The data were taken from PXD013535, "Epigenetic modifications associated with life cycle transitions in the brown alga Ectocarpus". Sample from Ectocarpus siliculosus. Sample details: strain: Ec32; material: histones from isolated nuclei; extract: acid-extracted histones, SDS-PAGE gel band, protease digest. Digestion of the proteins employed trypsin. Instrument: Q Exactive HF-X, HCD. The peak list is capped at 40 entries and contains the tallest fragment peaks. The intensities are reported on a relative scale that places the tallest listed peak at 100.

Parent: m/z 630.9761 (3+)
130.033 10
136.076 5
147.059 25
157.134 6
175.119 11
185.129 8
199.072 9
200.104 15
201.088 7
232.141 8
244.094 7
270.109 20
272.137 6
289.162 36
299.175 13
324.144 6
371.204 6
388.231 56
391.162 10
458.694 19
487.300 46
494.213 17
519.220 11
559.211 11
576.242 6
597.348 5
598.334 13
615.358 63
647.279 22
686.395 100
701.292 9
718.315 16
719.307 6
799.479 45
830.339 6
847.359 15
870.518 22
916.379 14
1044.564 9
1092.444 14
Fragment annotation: 157.134 is internal AL-28 | 175.119 is y(1) | 185.129 is internal AL | 200.104 is internal AQ | 201.088 is internal AE | 232.141 is y(2) | 244.094 is b(2) | 272.137 is y(3)-17 | 289.162 is y(3) | 371.204 is y(4)-17 | 388.231 is y(4) | 391.162 is b(3) | 487.300 is y(5) | 519.220 is b(4) | 559.211 is b(5)-17 | 576.242 is b(5) | 598.334 is y(6)-17 | 615.358 is y(6) | 647.279 is b(6) | 686.395 is y(7) | 701.292 is b(7)-17 | 718.315 is b(7) | 799.479 is y(8) | 830.339 is b(8)-17 | 847.359 is b(8) | 870.518 is y(9) | 1044.564 is y(10) | 1092.444 is b(10)
Sequences that fit:
1. QDFQGAAEC[Propionamide]ALAQVVGGR, probability 0.90
Precursor error: +0.6 ppm; Bonds covered: 16 of 17; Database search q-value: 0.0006